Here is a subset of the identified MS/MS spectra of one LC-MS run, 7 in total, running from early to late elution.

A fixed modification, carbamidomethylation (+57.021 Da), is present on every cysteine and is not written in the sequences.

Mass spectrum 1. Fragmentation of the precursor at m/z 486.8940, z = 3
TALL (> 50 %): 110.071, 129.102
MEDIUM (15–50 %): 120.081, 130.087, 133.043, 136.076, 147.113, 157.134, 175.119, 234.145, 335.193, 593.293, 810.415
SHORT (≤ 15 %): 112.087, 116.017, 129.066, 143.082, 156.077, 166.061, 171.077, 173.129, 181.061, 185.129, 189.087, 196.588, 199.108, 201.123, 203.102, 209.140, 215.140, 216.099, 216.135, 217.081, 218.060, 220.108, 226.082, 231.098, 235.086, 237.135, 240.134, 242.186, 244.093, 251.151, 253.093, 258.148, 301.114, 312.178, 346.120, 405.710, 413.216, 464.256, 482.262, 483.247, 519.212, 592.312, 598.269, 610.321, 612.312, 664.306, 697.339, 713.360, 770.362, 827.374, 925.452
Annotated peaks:
147.113	y1
234.145	y2
335.193	y3
482.262	y4
610.321	y5
827.374	y7
242.186	b2
129.102	y1-H2O
130.087	y1-NH3
216.135	y2-H2O
464.256	y4-H2O
592.312	y5-H2O
593.293	y5-NH3
346.120	internal GCQ
120.081	immonium F
133.043	immonium C(cam)
Assignment: LKTECGCQFTSK
Confidence: 0.99
Also possible: none close
Probable second peptide in the scan: VHLENM(ox)GSHDIVDGNHR/4 at m/z 487.23, with y1 175.119, b2 237.135, y2 312.178, y4 483.247, y5 598.269, y6 697.339, y8 925.452

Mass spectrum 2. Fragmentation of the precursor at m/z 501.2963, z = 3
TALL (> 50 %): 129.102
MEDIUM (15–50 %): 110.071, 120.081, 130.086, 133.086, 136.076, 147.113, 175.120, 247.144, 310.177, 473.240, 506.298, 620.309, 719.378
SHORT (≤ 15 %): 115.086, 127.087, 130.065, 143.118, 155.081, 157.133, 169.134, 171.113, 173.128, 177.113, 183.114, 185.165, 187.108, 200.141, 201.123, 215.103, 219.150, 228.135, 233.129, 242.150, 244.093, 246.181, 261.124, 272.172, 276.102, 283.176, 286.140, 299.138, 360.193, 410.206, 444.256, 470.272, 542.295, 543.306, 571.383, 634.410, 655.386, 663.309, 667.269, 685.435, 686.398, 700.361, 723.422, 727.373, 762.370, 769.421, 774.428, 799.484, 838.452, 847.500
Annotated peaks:
147.113	y1
246.181	y2
506.298	y4
847.500	y7
200.141	b2
542.295	b6
655.386	b7
769.421	b8
129.102	y1-H2O
130.086	y1-NH3
183.114	b2-NH3
242.150	internal AGL
244.093	internal DAG
286.140	internal AVD
360.193	internal PYV
136.076	immonium Y
Assignment: KAVDAGLNVKPYVK
Confidence: 0.99
Also possible: none close

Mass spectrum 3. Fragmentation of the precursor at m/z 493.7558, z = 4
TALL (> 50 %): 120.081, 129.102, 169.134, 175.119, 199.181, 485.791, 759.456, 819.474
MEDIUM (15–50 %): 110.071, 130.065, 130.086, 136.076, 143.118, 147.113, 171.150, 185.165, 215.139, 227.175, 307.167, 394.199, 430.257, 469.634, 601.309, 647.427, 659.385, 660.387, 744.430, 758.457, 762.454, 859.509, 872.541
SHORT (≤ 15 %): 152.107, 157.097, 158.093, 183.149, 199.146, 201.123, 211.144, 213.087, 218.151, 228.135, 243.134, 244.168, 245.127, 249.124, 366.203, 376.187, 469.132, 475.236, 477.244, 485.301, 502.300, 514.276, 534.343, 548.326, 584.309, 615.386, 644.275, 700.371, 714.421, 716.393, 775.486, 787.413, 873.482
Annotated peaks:
175.119	y1
514.276	y4
601.309	y5
700.371	y6
787.413	y7
394.199	y7^2+
227.175	b2
158.093	y1-NH3
249.124	y4-NH3^2+
584.309	b11-H2O^2+
199.181	a2
110.071	immonium H
120.081	immonium F
Assignment: LLQEHGGVFGFSVSHTTR
Confidence: 0.90
Also possible: none close

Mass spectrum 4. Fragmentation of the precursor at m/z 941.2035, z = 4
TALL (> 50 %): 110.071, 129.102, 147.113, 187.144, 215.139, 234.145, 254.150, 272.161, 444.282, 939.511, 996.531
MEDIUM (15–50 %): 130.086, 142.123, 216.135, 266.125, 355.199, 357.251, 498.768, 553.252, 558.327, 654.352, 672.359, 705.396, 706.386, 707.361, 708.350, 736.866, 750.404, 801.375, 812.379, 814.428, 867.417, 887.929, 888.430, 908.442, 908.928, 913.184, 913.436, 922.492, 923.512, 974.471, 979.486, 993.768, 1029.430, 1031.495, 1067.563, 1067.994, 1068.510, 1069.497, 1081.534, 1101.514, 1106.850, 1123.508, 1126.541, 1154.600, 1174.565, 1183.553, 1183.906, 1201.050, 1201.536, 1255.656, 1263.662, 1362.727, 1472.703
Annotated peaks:
147.113	y1
234.145	y2
444.282	y4
558.327	y5
705.396	y6
939.511	y8
996.531	y9
498.768	y9^2+
1067.563	y10
1154.600	y11
1255.656	y12
708.350	y13^2+
1472.703	y14
736.866	y14^2+
908.442	y17^2+
1067.994	y20^2+
1126.541	y31^3+
215.139	b2
272.161	b3
672.359	b7
922.492	b9
1263.662	b12
1362.727	b13
750.404	b14^2+
814.428	b15^2+
1081.534	b20^2+
1106.850	b31^3+
129.102	y1-H2O
130.086	y1-NH3
216.135	y2-H2O
979.486	y9-NH3
1123.508	y21-NH3^2+
254.150	b3-H2O
654.352	b7-H2O
187.144	a2
266.125	internal HQ
110.071	immonium H
Assignment: ITGLTEGLHGFHVHQFGDNTQGCTSAGPHFNPLSK
Confidence: 0.99
Also possible: none close

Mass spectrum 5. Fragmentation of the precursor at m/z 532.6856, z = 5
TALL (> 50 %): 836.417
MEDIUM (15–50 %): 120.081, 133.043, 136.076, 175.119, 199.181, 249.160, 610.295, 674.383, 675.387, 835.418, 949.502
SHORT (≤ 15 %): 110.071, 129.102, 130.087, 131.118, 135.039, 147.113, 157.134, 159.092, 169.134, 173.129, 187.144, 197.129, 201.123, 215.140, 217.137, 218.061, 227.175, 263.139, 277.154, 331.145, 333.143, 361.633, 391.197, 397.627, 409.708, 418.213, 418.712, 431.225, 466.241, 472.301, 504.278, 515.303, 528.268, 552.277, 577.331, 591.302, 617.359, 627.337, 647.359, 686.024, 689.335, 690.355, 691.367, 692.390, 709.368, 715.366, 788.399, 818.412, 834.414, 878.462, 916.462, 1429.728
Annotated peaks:
175.119	y1
552.277	y4
689.335	y5
788.399	y6
916.462	y7
277.154	b2
249.160	a2
528.268	internal PGVHH
627.337	internal PGVHHV
110.071	immonium H
120.081	immonium F
136.076	immonium Y
Assignment: IYITLPGVHHVPTESVQVHFTER
Confidence: 0.90
Also possible: none close

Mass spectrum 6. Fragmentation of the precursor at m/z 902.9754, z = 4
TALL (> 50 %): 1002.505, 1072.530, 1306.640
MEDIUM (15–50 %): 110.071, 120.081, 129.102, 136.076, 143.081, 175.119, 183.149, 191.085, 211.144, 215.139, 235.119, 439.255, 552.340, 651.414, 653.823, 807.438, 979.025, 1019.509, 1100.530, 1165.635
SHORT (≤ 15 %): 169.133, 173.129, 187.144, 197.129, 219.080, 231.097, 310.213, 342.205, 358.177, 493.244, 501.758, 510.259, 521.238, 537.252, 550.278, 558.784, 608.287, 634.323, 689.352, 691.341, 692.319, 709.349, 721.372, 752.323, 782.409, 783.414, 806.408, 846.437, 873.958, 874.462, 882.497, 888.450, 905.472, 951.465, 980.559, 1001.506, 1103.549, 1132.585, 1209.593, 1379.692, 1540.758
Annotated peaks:
175.119	y1
846.437	y8
1072.530	y10
1209.593	y11
1306.640	y12
653.823	y12^2+
873.958	y16^2+
979.025	y18^2+
709.349	b6
806.408	b7
905.472	b8
1019.509	b9
510.259	b9^2+
558.784	b10^2+
691.341	b6-H2O
692.319	b6-NH3
888.450	b8-NH3
1001.506	b9-H2O
550.278	b10-NH3^2+
169.133	internal PV-CO
183.149	internal IP-CO
197.129	internal PV
211.144	internal IP
231.097	internal ET
235.119	internal HP
310.213	internal PLV
342.205	internal LVE
358.177	internal PPY
439.255	internal PLVE
521.238	internal PPYY
552.340	internal PLVEL
634.323	internal PPYYI
651.414	internal PLVELV
110.071	immonium H
136.076	immonium Y
874.462	y16^2+ isotope
Assignment: QCIVAHPVNPPYYIPLVELVPHPETSPATVDR
Confidence: 0.90
Also possible: none close

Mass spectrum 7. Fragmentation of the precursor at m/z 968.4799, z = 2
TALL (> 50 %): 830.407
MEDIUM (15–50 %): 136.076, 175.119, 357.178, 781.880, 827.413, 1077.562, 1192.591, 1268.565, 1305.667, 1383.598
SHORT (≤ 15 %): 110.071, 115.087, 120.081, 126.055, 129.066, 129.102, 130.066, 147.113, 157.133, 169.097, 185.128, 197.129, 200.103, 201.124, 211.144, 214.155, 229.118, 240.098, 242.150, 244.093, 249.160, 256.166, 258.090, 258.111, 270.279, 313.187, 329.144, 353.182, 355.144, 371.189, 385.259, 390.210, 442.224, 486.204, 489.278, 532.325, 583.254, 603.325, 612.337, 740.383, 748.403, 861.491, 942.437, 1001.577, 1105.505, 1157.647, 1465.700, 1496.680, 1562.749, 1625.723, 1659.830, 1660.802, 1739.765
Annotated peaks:
175.119	y1
385.259	y3
532.325	y4
748.403	y6
861.491	y7
1077.562	y9
1192.591	y10
1305.667	y11
1465.700	y12
1562.749	y13
781.880	y13^2+
1659.830	y14
830.407	y14^2+
249.160	a2
201.124	internal LS
211.144	internal IP
258.090	internal PC
355.144	internal PPC
486.204	internal PCLD
583.254	internal PPCLD
120.081	immonium F
136.076	immonium Y
Assignment: YIPPCLDSELSEFPLR
Confidence: 0.99
Also possible: none close
Probable second peptide in the scan: VEQIAAIAQELNELDYYDSHNVNTR/3 at m/z 969.14, with b2 229.118, b3 357.178, y3 390.210, y4 489.278, y5 603.325, b6 612.337, y6 740.383, y7 827.413, y8 942.437, y9 1105.505, y10 1268.565, y11 1383.598, y12 1496.680, y13 1625.723, y14 1739.765

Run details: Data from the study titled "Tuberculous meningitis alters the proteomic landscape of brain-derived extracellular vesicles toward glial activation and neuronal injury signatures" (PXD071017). The sample is from Oryctolagus cuniculus. Proteins were cut into peptides with trypsin. The instrument used was Orbitrap Exploris 240.